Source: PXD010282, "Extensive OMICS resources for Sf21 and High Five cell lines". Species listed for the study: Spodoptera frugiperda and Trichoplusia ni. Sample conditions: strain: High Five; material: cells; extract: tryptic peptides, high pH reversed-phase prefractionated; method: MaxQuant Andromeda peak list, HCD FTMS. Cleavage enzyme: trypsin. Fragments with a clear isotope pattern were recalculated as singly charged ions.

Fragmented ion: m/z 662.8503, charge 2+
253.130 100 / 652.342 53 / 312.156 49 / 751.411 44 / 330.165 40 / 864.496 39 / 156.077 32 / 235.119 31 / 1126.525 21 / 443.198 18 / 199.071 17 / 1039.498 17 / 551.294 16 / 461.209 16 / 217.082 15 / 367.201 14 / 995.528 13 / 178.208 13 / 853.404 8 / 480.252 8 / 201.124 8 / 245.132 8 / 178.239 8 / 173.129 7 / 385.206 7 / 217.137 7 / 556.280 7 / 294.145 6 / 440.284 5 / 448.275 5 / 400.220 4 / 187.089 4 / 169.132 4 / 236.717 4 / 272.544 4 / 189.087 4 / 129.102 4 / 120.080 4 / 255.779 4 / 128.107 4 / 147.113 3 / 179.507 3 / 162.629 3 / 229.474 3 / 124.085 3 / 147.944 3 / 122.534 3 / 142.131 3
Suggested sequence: ESLMLVTALNPH
Confidence: very high, 99%
Competing matches: none found
Chemical formula: C58H97N15O18S
Calculated monoisotopic mass: 1323.6857 Da
Error: +0.3 ppm
Matched intensity: 79%
Bond coverage: 9 of 11
Precursor neutral mass: 1323.686 Da
Annotation:
y1: 156.077
y2: 253.130
y4: 480.252
y5: 551.294
y6: 652.342
y7: 751.411
y8: 864.496
y9: 995.528
b2: 217.082
b3: 330.165
b4: 461.209
y2-H2O: 235.119
y7-H2O++: 367.201
b2-H2O: 199.071
b3-H2O: 312.156
b4-H2O: 443.198
b5-H2O: 556.280
a2: 189.087
internal SL-CO: 173.129
internal SL: 201.124
internal LM-CO: 217.137
internal LM: 245.132
internal TALN: 400.220